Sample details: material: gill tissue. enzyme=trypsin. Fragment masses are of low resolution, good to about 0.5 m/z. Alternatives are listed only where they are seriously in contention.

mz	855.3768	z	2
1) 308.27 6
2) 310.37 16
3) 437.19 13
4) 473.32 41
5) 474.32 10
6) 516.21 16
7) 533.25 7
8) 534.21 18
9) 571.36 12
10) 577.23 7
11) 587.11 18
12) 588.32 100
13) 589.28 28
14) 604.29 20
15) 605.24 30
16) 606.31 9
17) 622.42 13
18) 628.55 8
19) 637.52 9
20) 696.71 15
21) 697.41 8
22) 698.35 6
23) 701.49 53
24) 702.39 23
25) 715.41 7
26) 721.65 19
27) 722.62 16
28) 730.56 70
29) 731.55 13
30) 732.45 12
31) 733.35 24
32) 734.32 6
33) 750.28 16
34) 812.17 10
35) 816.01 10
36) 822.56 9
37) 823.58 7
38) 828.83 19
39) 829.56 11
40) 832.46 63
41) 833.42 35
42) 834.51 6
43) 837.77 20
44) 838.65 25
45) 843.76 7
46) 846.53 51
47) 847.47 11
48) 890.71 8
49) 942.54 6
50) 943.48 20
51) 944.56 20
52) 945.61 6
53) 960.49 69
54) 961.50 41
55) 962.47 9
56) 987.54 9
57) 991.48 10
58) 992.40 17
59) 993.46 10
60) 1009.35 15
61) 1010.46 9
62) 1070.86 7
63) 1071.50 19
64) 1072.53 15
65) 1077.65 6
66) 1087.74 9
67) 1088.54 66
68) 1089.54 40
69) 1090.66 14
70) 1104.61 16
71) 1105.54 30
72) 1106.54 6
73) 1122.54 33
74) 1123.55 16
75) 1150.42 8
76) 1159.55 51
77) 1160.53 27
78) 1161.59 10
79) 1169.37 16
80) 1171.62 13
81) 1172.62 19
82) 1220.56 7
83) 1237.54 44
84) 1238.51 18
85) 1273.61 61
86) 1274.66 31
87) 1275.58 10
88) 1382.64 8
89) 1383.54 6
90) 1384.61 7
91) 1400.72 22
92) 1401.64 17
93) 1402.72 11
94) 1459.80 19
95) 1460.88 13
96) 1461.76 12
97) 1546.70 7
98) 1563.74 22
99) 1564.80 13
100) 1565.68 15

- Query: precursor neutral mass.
  In daltons, 1708.739, from (m/z − 1.00728) × 2.

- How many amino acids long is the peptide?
  The peptide is 14 residues long.

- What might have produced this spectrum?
  SYGENAQQMLDYYK (confidence 99%)

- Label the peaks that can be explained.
  b3 at 308.27 | y2 at 310.37 | b4 at 437.19 | y3 at 473.32 | y3 M+1 at 474.32 | b5-H2O at 533.25 | b5-NH3 at 534.21 | y4-NH3 or y9-H2O 2+ at 571.36 | y4 at 588.32 | y4 M+1 at 589.28 | b6-H2O at 604.29 | b6-NH3 at 605.24 | b6-NH3 M+1 at 606.31 | b6 at 622.42 | y10-H2O 2+ at 628.55 | y10 2+ at 637.52 | y5 at 701.49 | y5 M+1 at 702.39 | y12 2+ at 730.56 | b7-NH3 at 733.35 | b7-NH3 M+1 at 734.32 | b7 at 750.28 | y13 2+ at 812.17 | y6 at 832.46 | y6 M+1 at 833.42 | p-H2O 2+ at 846.53 | y7-H2O at 942.54 | y7-NH3 at 943.48 | y7 at 960.49 | y7 M+1 at 961.50 | b9-H2O at 991.48 | b9-NH3 at 992.40 | b9-NH3 M+1 at 993.46 | b9 at 1009.35 | b9 M+1 at 1010.46 | y8-NH3 at 1071.50 | y8-NH3 M+1 at 1072.53 | y8 at 1088.54 | y8 M+1 at 1089.54 | b10-H2O at 1104.61 | b10-NH3 at 1105.54 | b10-NH3 M+1 at 1106.54 | b10 at 1122.54 | b10 M+1 at 1123.55 | y9 at 1159.55 | y9 M+1 at 1160.53 | b11-NH3 at 1220.56 | b11 at 1237.54 | b11 M+1 at 1238.51 | y10 at 1273.61 | y10 M+1 at 1274.66 | b12-H2O at 1382.64 | y11-H2O at 1384.61 | b12 at 1400.72 | b12 M+1 at 1401.64 | y11 at 1402.72 | y12 at 1459.80 | y12 M+1 at 1460.88 | b13-NH3 at 1546.70 | b13 at 1563.74 | b13 M+1 at 1564.80

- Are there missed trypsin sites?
  Missed cleavages: none.

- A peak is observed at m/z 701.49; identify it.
  m/z 701.49, ion y5, the last 5 residues (LDYYK), charge 1+.

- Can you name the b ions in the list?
  b3, b4, b6, b7, b9, b10, b11, b12 and b13.